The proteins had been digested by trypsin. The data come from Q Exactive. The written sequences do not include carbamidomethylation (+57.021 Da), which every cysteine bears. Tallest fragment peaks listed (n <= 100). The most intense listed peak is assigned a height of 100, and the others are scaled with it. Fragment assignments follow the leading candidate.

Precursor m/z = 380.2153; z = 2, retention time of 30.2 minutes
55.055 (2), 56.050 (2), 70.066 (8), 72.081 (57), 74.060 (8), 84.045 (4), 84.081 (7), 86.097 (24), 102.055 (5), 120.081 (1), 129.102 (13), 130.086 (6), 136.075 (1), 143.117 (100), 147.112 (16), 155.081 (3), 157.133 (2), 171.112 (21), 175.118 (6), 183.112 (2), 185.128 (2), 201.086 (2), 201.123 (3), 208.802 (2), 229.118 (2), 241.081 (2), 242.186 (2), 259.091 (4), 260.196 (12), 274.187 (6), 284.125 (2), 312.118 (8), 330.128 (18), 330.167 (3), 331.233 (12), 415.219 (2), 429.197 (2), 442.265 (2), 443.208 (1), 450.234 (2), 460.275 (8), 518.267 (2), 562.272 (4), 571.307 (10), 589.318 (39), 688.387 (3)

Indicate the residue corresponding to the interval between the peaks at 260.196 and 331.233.
Observed 71.037, residue mass 71.037, matched to alanine (A).

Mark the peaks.
72.081 -> Imm-V | 84.045 -> Imm-E-H2O | 84.081 -> Imm-K-NH3 | 86.097 -> Imm-L/I | 102.055 -> Imm-E | 129.102 -> y1-H2O | 130.086 -> y1-NH3 | 143.117 -> a2 | 147.112 -> y1 | 157.133 -> int(AL-CO) | 171.112 -> b2 | 185.128 -> int(AL) | 201.086 -> int(EA) | 201.123 -> int(VE-CO) | 229.118 -> int(VE) | 241.081 -> int(EE-H2O) | 242.186 -> y2-H2O | 259.091 -> int(EE) | 260.196 -> y2 | 312.118 -> int(EEA-H2O) | 330.128 -> int(EEA) | 331.233 -> y3 | 429.197 -> b4 | 442.265 -> y4-H2O | 460.275 -> y4 | 571.307 -> y5-H2O | 589.318 -> y5 | 688.387 -> y6

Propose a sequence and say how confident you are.
- AVEEALK 99%

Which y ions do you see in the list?
y1, y2, y3, y4, y5 and y6.

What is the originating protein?
Electron transfer flavoprotein subunit beta (RAM_08400, A0A9R0U750), residues 43 to 49.

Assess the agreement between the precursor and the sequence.
Taking 380.2160 as the calculated m/z, the error equals -1.8 ppm.

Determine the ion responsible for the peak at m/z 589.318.
The ion at m/z 589.318 is y5, corresponding to the last 5 residues (EEALK), charge 1+.